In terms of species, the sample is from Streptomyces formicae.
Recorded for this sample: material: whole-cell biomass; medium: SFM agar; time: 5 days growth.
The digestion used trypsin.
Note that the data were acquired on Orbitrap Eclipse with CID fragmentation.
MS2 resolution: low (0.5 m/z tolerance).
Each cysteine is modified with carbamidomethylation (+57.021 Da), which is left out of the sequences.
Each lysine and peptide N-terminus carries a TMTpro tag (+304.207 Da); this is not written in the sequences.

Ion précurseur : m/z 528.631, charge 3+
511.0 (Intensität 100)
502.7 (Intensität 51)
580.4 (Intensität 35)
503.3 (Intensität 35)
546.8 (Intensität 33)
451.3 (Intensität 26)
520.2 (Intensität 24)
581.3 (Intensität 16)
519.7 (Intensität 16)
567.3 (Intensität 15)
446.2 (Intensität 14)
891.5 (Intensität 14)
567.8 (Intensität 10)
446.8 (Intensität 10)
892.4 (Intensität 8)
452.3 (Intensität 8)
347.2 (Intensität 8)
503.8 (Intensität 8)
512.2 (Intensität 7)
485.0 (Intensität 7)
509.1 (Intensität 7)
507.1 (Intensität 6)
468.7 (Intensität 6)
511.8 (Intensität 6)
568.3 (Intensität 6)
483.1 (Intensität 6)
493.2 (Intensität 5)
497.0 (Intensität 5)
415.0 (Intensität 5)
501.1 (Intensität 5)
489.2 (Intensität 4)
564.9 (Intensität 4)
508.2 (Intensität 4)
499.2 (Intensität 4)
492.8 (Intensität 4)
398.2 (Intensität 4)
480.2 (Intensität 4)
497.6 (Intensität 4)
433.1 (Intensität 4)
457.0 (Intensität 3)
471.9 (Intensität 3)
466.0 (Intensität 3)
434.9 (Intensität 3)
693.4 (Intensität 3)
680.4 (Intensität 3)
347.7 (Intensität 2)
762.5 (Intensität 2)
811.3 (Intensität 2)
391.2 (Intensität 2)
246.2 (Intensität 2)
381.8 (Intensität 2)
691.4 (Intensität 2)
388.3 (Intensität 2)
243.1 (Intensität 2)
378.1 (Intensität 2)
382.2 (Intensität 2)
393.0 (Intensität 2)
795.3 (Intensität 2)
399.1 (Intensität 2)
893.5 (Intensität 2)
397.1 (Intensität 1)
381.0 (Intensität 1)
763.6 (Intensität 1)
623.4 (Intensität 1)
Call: ADAEAEIEK [firm]
Theoretical neutral mass: 1582.8699 Da
Bond coverage: 5 of 8
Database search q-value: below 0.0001
Protein's organism: Streptomyces formicae
Stretches of unproven order: A1-E4
What each peak is:
b6²⁺ 446.2
y1 451.3
y1 iso1 452.3
b7²⁺ 502.7
b8²⁺ 567.3
y2 580.4
y2 iso1 581.3
b4 691.4
y3 693.4
b5 762.5
b5 iso1 763.6
b6 891.5
b6 iso1 892.4